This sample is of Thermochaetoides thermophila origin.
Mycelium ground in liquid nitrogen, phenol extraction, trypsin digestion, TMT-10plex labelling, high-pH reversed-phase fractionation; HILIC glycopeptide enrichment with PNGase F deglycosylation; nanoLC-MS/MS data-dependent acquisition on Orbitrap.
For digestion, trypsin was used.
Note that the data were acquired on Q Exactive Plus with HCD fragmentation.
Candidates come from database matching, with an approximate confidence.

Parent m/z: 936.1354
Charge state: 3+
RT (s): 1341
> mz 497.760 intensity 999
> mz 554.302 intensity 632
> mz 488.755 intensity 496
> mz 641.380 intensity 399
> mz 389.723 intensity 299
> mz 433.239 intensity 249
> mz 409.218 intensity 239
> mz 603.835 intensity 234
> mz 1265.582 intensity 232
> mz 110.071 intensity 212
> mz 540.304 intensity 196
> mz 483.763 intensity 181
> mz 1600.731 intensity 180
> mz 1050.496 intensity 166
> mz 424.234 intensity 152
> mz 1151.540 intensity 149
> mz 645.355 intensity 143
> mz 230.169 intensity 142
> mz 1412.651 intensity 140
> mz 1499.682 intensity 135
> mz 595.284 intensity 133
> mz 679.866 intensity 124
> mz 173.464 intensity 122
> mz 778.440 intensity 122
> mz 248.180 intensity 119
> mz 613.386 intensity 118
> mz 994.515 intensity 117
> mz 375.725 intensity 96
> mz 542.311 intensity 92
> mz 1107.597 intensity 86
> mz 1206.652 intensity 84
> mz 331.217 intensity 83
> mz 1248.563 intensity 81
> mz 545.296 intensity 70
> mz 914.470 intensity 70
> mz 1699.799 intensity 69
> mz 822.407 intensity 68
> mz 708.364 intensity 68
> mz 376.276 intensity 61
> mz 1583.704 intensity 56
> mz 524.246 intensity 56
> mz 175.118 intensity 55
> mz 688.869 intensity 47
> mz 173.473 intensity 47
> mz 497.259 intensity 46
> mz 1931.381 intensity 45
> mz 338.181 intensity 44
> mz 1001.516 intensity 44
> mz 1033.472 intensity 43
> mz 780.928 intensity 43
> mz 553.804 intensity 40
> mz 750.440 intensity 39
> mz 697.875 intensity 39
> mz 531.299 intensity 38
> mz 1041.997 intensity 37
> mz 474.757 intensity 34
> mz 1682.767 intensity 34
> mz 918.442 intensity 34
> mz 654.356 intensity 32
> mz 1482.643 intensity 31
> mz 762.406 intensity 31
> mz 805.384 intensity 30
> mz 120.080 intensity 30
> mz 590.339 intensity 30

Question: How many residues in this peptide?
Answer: The peptide has 23 residues.

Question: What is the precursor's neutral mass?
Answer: Applying (m/z − 1.00728) × 3 yields 2805.384 Da.

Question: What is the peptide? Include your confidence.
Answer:
  [+229.1629]-TPNVHSEIVTSFNTNNNIADAYR (firm)

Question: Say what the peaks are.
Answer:
y1: 175.12
y2: 338.18
y3: 409.22
y4: 524.25
y5: 595.28
y6: 708.36
y7: 822.41
y9: 1050.50
y10: 1151.54
y11: 1265.58
y12: 1412.65
y13: 1499.68
y14: 1600.73
y15: 1699.80
b1: 331.22
b3: 542.31
b4: 641.38
b5: 778.44
b5^2+: 389.72
b6^2+: 433.24
b7: 994.52
b7^2+: 497.76
b8: 1107.60
b8^2+: 554.30
b9^2+: 603.84
b10^2+: 654.36
b11^2+: 697.88
y7-NH3: 805.38
y8-H2O: 918.44
y9-NH3: 1033.47
y11-NH3: 1248.56
y13-NH3: 1482.64
y14-NH3: 1583.70
y15-NH3: 1682.77
b6-H2O^2+: 424.23
b7-H2O^2+: 488.76
b8-H2O^2+: 545.30
b10-H2O^2+: 645.36
b11-H2O^2+: 688.87
b12-H2O^2+: 762.41
a4: 613.39
a5: 750.44
immonium H: 110.07
immonium F: 120.08
cleaved tag: 230.17

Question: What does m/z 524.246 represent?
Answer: The identity of the m/z 524.246 peak is y4: the last 4 residues (DAYR), charge 1+.